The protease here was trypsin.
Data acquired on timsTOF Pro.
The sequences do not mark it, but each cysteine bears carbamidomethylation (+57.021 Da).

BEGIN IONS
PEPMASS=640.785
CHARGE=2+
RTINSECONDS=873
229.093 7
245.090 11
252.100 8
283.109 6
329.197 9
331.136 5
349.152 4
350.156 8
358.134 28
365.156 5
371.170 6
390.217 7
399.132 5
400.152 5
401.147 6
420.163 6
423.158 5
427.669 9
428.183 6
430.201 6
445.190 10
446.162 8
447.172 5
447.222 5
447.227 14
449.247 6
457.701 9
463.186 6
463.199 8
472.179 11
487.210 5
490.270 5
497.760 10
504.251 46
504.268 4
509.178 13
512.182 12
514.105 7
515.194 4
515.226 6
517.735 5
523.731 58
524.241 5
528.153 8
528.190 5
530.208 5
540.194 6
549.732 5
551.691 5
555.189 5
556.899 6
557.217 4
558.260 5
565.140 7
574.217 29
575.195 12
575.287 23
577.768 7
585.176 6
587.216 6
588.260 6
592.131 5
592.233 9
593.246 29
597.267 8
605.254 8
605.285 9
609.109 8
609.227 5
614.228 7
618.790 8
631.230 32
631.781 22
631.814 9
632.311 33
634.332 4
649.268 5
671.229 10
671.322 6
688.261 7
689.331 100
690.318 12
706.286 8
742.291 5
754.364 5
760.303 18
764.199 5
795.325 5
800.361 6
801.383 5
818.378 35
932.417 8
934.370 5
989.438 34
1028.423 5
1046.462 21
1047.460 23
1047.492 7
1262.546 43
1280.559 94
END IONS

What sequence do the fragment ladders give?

The precursor m/z of 640.785 at charge 2+ translates to a neutral mass of 1279.555 Da.

From the C-terminus, the y series, with water plus one proton (19.018) as its origin:
y? 390.217: +371.199 = a stretch that the mass alone does not identify
y? 447.227: +57.010 = G
y? 504.251: +57.024 = G
y? 575.287: +71.036 = A
y? 632.311: +57.024 = G
y? 689.331: +57.020 = G
y? 818.378: +129.047 = tentatively E
y? 932.417: +114.039 = N
y? 989.438: +57.021 = G
y? 1046.462: +57.024 = G
Mass difference, last y ion to MH+: 234.10 = perhaps A + Y, or F + S, or H + P (order unknown)

The b series is read from the N-terminus and starts from a proton (1.007):
b? 349.152: +348.145 = a stretch that the mass alone does not identify
b? 463.199: +114.047 = N
b? 592.233: +129.034 = tentatively E
b? 649.268: +57.035 = G
b? 706.286: +57.018 = G

Putting the steps together: <gap 234.10>GGN<gap 129.034>GGAGG<gap 371.199>. This is not a full sequence.

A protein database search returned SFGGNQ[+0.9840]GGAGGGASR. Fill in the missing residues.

- SF: calculated 234.100, observed 234.10
- Q[+0.9840]: calculated 129.043, observed 129.034
- GASR: calculated 371.192, observed 371.199
The peptide's calculated mass is 1279.554 Da.

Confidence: very strong
Fragment matches:
229.093 → GGN internal
331.136 → b4-H2O
349.152 → b4
358.134 → GGNQ[+0.9840] internal
390.217 → y4
430.201 → y5-NH3
445.190 → b5-H2O
446.162 → b5-NH3
447.227 → y5
457.701 → y11-H2O^2
463.199 → b5
504.251 → y6
515.226 → y13-NH3^2
523.731 → y13^2
558.260 → y7-NH3
574.217 → b6-H2O
575.287 → y7
588.260 → y14-H2O^2
592.233 → b6
597.267 → y14^2
631.781 → p-H2O^2
632.311 → y8
649.268 → b7
671.322 → y9-H2O
688.261 → b8-H2O
689.331 → y9
706.286 → b8
760.303 → b9-NH3
800.361 → y10-H2O
818.378 → y10
932.417 → y11
989.438 → y12
1046.462 → y13
1047.460 → y13 iso1
1280.559 → p